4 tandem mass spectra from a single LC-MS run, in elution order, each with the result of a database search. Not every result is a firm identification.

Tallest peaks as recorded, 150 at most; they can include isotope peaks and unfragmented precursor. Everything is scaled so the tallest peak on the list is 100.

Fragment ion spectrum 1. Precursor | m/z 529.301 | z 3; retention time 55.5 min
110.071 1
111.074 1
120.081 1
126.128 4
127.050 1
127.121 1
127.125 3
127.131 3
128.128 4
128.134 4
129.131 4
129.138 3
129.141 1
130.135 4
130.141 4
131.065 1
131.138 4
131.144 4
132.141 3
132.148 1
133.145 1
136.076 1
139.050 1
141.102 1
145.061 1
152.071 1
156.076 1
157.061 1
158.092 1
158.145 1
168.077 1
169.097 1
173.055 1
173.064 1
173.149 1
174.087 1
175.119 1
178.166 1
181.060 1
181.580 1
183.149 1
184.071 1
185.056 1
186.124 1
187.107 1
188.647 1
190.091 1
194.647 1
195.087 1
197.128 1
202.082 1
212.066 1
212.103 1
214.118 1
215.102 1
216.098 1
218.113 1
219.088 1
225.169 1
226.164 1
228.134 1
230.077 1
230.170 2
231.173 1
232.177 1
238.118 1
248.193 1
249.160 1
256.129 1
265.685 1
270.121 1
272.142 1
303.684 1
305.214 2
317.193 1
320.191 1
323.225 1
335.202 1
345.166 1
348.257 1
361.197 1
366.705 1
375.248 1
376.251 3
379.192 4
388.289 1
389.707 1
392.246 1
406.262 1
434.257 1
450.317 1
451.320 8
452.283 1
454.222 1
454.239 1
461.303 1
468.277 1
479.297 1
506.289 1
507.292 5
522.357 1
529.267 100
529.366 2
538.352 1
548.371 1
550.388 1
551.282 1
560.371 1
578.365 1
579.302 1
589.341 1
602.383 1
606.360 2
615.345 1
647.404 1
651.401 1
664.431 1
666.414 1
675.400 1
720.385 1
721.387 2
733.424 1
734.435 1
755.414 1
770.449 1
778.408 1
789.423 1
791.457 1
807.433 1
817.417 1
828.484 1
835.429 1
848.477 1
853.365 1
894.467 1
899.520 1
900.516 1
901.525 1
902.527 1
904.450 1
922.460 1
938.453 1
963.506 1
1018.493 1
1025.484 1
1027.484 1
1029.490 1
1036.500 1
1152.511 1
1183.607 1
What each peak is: y(1) +K[+304.2071] 451.320, y(1) 2+ 226.164, y(2) +V 550.388, y(3) +N 664.431, b(1) +[+304.2071]-A 376.251, b(2) +M 507.292, b(3) +V 606.360, b(4) +D 721.387, b(5) +G 778.408, b(6) +G 835.429, b(7) +S 922.460, b(8) +N 1036.500, y(3)-NH3 647.404, y(4)-NH3 734.435, y(5)-NH3 791.457, y(6)-NH3 848.477, y(7)-NH3 963.506, b(6)-H2O 817.417, b(7)-H2O 904.450, b(8)-H2O 1018.493, a(1) 348.257, a(2) 479.297, a(3) 578.365, a(6) 807.433, a(7) 894.467, int. GS-H2O 127.050, int. GS 145.061, int. DG 173.055, int. SN-CO 174.087, int. SN-H2O 184.071, int. NV-CO 186.124, int. VD-CO 187.107, int. SN 202.082, int. NV 214.118, int. VD 215.102, int. DGG 230.077, cleaved tag 305.214, tag reporter 126.128, tag reporter 127.121, tag reporter 127.125, tag reporter 127.131, tag reporter 128.128, tag reporter 128.134, tag reporter 129.131, tag reporter 129.138, tag reporter 129.141, tag reporter 130.135, tag reporter 130.141, tag reporter 131.138, tag reporter 131.144, tag reporter 132.141, tag reporter 132.148, tag reporter 133.145
Best candidate: [+304.2071]-AMVDGGSNVK[+304.2071] - very high

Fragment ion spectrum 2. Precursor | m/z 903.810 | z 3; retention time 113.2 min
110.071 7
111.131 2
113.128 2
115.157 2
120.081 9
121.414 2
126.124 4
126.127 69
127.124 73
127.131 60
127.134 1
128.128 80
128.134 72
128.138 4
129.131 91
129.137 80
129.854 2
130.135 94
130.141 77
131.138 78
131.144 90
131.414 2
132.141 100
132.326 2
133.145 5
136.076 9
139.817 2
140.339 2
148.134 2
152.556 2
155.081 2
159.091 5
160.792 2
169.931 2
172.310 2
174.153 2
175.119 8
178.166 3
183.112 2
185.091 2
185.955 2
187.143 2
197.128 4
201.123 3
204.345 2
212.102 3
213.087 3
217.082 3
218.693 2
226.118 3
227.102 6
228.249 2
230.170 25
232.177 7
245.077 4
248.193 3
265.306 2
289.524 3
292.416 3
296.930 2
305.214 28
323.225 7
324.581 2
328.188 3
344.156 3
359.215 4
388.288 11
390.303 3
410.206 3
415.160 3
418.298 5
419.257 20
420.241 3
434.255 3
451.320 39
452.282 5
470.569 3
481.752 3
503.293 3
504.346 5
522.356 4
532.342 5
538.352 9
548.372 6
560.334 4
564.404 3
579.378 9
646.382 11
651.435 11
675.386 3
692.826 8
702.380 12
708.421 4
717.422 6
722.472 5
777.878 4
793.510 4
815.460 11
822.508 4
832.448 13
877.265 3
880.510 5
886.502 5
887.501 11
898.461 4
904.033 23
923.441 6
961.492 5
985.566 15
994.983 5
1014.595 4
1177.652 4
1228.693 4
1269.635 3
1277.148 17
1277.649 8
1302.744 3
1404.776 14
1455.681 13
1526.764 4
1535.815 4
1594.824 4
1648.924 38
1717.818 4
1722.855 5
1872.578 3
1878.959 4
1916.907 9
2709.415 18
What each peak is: none made
Best candidate: no peptide assigned

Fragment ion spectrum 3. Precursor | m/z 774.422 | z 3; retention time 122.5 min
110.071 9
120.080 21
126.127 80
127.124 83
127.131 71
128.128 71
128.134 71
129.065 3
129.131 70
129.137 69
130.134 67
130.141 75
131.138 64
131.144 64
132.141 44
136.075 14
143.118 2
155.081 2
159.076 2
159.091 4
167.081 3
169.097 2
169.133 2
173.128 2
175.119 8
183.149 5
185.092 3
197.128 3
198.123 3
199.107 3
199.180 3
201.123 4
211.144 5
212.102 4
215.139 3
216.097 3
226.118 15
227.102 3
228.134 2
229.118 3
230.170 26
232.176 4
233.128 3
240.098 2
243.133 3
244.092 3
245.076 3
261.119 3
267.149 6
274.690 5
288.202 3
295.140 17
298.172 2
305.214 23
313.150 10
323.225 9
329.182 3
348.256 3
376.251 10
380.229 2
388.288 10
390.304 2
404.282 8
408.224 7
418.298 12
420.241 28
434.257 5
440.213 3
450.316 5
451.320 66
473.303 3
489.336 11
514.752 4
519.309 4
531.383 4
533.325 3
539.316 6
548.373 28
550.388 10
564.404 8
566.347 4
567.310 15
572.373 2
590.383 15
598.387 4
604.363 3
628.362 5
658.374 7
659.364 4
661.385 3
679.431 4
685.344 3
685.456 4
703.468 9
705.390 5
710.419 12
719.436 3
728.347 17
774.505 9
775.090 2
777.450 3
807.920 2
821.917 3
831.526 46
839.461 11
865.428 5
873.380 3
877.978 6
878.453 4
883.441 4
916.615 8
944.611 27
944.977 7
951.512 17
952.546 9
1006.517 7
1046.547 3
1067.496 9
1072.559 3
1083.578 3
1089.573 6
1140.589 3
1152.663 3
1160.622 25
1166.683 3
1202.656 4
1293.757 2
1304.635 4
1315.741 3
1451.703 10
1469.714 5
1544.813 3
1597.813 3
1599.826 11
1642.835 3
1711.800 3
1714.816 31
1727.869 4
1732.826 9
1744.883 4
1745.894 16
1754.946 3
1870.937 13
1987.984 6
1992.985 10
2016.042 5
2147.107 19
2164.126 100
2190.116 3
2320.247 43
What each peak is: y(1) +K[+304.2071] 451.320, y(2) +D 566.347, y(3) +L 679.431, y(7) 1089.573, y(8) +L 1202.656, y(9) +L 1315.741, y(9) 2+ 658.374, y(11) +ND 1544.813, y(13) +PL 1754.946, y(13) 2+ 877.978, y(14) 2+ +F 951.512, b(1) +[+304.2071]-D 420.241, b(2) +F 567.310, b(4) +PL 777.450, b(6) +ND 1006.517, b(12) 1642.835, b(14) +LD 1870.937, a(2) 539.316, immonium F 120.080, cleaved tag 305.214, tag reporter 126.127, tag reporter 127.124, tag reporter 127.131, tag reporter 128.128, tag reporter 128.134, tag reporter 129.131, tag reporter 129.137, tag reporter 130.134, tag reporter 130.141, tag reporter 131.138, tag reporter 131.144, tag reporter 132.141
Best candidate: [+304.2071]-DFPLNDLLSATELDK[+304.2071] plus a sodium ion in place of a proton (+21.982 Da), site not determined - high

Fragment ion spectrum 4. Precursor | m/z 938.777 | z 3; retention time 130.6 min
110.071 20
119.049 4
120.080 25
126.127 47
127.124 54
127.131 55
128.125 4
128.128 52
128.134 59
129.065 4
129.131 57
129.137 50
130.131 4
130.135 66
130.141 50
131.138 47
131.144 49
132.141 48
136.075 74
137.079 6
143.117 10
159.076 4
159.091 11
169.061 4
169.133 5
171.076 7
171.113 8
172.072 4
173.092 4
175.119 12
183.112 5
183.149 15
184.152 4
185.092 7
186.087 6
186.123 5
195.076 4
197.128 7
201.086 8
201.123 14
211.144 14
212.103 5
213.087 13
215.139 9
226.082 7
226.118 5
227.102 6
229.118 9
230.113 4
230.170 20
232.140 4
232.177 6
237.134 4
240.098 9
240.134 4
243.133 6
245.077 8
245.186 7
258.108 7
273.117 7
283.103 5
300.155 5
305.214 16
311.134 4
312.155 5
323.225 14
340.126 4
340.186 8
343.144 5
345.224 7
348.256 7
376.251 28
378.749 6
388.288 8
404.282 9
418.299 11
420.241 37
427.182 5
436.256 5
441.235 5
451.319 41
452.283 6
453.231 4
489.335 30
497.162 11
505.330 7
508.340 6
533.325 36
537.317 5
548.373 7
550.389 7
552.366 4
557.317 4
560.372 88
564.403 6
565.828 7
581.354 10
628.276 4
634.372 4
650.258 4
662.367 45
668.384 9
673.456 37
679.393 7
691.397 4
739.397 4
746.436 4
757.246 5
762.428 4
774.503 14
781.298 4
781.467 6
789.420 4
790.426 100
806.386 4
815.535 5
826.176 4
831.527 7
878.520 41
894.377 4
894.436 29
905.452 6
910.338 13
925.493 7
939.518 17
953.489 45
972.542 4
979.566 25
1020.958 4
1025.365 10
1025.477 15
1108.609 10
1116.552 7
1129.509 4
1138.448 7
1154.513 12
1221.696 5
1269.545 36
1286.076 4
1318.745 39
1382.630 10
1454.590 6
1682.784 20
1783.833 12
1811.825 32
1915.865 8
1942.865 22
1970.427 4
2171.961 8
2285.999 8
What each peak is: y(2) +LI 245.186, y(4) +AD[+21.9819] 453.231, y(8) 894.436, y(9) +M 1025.477, y(10) +E 1154.513, y(11) +D 1269.545, y(12) +I 1382.630, b(1) +[+304.2071]-D 420.241, b(2) +I 533.325, b(3) +E 662.367, b(4) +Q 790.426, b(5) +Y 953.489, b(6) +Y 1116.552, a(2) 505.330, a(3) 634.372, a(4) 762.428, a(5) 925.493, int. PMN 343.144, int. PMNVAD[+21.9819] 650.258, immonium Y 136.075, cleaved tag 305.214, tag reporter 126.127, tag reporter 127.124, tag reporter 127.131, tag reporter 128.125, tag reporter 128.128, tag reporter 128.134, tag reporter 129.131, tag reporter 129.137, tag reporter 130.131, tag reporter 130.135, tag reporter 130.141, tag reporter 131.138, tag reporter 131.144, tag reporter 132.141, immonium Y isotope 137.079
Best candidate: [+304.2071]-DIEQYYSTQIDEMPMNVADLI + a sodium ion in place of a proton (+21.982 Da) (site open) - high

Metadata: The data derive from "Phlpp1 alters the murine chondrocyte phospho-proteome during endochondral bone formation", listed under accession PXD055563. Organism: Mus musculus. Proteins were proteolysed with trypsin. For these measurements the instrument was Orbitrap Fusion Lumos.